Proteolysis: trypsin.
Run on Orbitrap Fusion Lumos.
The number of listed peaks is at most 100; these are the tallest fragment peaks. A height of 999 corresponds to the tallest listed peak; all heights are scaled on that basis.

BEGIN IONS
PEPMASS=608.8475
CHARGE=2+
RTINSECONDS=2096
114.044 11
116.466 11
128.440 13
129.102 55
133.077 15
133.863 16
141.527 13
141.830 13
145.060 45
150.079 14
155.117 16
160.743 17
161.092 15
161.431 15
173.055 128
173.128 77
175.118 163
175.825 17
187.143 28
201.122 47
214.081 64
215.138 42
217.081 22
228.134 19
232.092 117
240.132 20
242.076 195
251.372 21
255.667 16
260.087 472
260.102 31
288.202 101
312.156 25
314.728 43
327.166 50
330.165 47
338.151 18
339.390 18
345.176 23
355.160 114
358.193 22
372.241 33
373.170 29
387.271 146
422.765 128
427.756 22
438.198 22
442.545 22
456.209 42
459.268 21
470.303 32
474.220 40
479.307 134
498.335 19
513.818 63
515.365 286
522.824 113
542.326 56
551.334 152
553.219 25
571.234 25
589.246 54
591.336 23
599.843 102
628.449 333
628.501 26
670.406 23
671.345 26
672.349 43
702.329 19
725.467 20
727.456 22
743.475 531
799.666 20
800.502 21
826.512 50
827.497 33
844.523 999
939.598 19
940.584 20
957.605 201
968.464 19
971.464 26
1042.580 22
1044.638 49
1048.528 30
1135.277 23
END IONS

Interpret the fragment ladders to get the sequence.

The precursor, m/z 608.8475 with charge state 2+, has neutral mass 1215.680 Da.

y series | from C-terminus | start H2O + H+ (19.018):
y1 175.118: +156.100 = R
y2 288.202: +113.084 = L/I
y3 387.271: +99.069 = V
y4 515.365: +128.094 = K
y5 628.449: +113.084 = L/I
y6 743.475: +115.026 = D
y7 844.523: +101.048 = T
y8 957.605: +113.082 = L/I
y9 1044.638: +87.033 = S
From the last y ion to the intact peptide (MH+): 172.05 = tentatively D + G, order unknown

In the b series, reading runs from the N-terminus and begins at a proton (1.007):
b2 173.055: +172.048 = tentatively D + G, order unknown
b3 260.087: +87.032 = S
b4 373.170: +113.083 = L/I
b5 474.220: +101.050 = T
b6 589.246: +115.026 = D
b7 702.329: +113.083 = L/I
b 1042.580: +340.251 = residues not identified by this step
Last b -> MH+ - H2O (whole peptide): 156.10 = R

That gives (172.048 Da)SLTDLKVLR; these steps do not settle the rest. Leu and Ile weigh the same, so both are written L.

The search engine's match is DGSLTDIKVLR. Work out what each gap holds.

DG weighs 172.048, for the gap of 172.048.
Its calculated mass is 1215.682 Da, and the precursor gives 1215.680.

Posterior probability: 99%
Ions assigned: 844.523 = y7 | 743.475 = y6 | 260.087 = b3 | 628.449 = y5 | 515.365 = y4 | 957.605 = y8 | 242.076 = b3-H2O | 175.118 = y1 | 551.334 = y10++ | 387.271 = y3 | 479.307 = y8++ | 173.055 = b2 | 422.765 = y7++ | 232.092 = a3 | 355.160 = b4-H2O | 522.824 = y9++ | 599.843 = prec-H2O++ | 288.202 = y2 | 173.128 = SL-CO internal | 513.818 = y9-H2O++ | 542.326 = y10-H2O++ | 589.246 = b6 | 826.512 = y7-H2O | 1044.638 = y9 | 330.165 = LTD internal | 201.122 = SL internal | 145.060 = a2 | 314.728 = y5++ | 215.138 = LT internal | 456.209 = b5-H2O | 474.220 = b5 | 827.497 = y7-NH3 | 372.241 = y6++ | 470.303 = y8-H2O++ | 373.170 = b4 | 187.143 = LT-CO internal | 312.156 = LTD-H2O internal | 571.234 = b6-H2O | 345.176 = a4 | 217.081 = TD internal | 1042.580 = b10 | 725.467 = y6-H2O | 940.584 = y8-NH3 | 702.329 = b7 | 939.598 = y8-H2O | 498.335 = y4-NH3